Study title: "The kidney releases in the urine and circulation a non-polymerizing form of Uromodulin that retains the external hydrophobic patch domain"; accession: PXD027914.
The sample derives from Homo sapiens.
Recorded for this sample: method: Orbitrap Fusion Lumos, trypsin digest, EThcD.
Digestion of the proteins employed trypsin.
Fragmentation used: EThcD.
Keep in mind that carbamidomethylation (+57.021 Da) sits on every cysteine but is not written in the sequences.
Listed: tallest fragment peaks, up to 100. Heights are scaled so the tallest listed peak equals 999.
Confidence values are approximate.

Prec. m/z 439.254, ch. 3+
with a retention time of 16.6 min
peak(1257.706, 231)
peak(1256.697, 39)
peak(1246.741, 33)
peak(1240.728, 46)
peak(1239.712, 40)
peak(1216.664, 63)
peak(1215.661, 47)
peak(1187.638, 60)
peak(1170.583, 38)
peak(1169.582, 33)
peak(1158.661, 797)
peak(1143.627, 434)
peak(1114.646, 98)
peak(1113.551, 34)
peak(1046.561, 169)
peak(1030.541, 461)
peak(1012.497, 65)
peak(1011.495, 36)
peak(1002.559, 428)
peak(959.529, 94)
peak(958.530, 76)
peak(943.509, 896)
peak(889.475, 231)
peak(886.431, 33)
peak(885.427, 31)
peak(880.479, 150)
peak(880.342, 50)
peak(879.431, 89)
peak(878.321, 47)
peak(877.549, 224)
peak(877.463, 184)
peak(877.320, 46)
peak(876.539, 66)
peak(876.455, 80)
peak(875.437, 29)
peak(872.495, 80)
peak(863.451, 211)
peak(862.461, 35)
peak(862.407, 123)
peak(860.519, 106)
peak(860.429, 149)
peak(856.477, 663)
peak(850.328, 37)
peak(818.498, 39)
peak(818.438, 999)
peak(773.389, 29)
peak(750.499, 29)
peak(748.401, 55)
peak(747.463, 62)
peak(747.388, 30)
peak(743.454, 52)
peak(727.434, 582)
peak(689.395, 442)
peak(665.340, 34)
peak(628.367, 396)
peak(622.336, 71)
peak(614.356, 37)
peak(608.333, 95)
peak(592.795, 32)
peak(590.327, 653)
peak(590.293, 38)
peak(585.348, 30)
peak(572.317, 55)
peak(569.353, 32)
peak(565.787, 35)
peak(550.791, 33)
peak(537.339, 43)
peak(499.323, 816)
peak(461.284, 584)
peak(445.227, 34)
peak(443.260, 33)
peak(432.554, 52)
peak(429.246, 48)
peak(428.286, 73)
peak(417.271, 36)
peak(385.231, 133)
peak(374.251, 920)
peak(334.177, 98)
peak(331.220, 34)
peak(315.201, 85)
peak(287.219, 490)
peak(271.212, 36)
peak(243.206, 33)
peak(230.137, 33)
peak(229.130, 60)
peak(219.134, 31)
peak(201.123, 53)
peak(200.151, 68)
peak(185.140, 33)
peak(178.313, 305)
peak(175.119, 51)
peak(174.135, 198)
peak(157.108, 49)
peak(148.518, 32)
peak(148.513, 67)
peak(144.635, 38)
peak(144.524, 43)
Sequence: RLSSEVEALRR - near certain, 99%
Mods: none
Molecular formula: C54H98N20O18
Theoretical neutral mass: 1314.7368 Da
Bond coverage: 10 of 10
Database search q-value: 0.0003
Protein match: Desmoplakin (DSP, P15924)
Precursor neutral mass: 1314.740 Da
Explained peaks: 175.12 = y1; 331.22 = y2; 743.45 = y6; 872.50 = y7; 959.53 = y8; 1046.56 = y9; 315.20 = z2; 428.29 = z3; 499.32 = z4; 628.37 = z5; 727.43 = z6; 856.48 = z7; 943.51 = z8; 1030.54 = z9; 1143.63 = z10; 572.32 = z10^2+; 174.14 = c1; 287.22 = c2; 374.25 = c3; 461.28 = c4; 590.33 = c5; 689.40 = c6; 818.44 = c7; 889.48 = c8; 1002.56 = c9; 1158.66 = c10; 157.11 = y1-H2O; 201.12 = int. LS